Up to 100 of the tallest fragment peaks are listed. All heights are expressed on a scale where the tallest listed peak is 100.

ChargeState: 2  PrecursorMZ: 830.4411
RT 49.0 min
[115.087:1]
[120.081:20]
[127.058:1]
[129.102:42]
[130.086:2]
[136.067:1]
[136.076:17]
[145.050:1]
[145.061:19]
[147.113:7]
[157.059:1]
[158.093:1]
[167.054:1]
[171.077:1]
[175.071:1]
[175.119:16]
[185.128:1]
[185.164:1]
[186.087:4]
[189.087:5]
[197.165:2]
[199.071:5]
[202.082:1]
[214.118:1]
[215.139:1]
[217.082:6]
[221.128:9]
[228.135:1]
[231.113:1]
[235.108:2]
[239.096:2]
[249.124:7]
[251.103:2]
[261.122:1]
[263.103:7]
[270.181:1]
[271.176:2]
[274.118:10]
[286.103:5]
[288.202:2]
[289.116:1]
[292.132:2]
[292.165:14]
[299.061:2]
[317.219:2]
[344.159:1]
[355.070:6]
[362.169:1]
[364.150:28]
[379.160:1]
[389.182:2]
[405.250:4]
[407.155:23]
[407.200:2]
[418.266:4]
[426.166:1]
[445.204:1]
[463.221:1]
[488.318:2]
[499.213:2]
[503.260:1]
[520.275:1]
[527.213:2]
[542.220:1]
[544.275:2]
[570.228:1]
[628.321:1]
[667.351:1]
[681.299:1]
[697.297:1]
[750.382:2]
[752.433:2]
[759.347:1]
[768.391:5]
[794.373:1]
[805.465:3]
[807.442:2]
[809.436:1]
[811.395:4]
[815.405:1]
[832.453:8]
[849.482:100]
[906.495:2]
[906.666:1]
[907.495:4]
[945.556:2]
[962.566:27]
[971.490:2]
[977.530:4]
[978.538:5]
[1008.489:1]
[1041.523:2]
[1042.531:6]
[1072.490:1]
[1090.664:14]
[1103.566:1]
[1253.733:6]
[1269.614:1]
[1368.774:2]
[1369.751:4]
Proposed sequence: (carb)-TFDYKIPYTTVLR
Probability correct: 0.99
Elemental formula: C78H118N18O22 | Bonds covered: 10 of 12 | Protein: FACT complex subunit SSRP1 (SSRP1, Q08945) | Location: 229-241 | Species: Homo sapiens | Order not fixed by the main ion series: Y8-T9, T10-V11
Peak labels: y1 at 175.119, y2 at 288.202, y4 at 488.318, y6 at 752.433, y7 at 849.482, y8 at 962.566, y9 at 1090.664, y10 at 1253.733, b1 at 145.061, b2 at 292.132, b3 at 407.155, b4 at 570.228, b6 at 811.395, y1-NH3 at 158.093, y2-NH3 at 271.176, y7-NH3 at 832.453, b2-H2O at 274.118, b6-NH3 at 794.373, a3 at 379.160, FD-CO internal at 235.108, PY internal at 261.122, FD internal at 263.103, YK internal at 292.165, PYT-H2O internal at 344.159, PYT internal at 362.169, YKI internal at 405.250, FDY internal at 426.166, PYTT internal at 463.221, DYKI internal at 520.275, F immonium at 120.081, Y immonium at 136.076

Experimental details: Organism of origin: Homo sapiens. The sample: material: lung tissue; clinical group: lung squamous cell carcinoma tumor; method: label-free LC-MS/MS, Q Exactive, basic reversed-phase fractionation; fraction: bRPLC fraction 08. Peptides were produced with trypsin as the protease. The peptide ions were fragmented by HCD.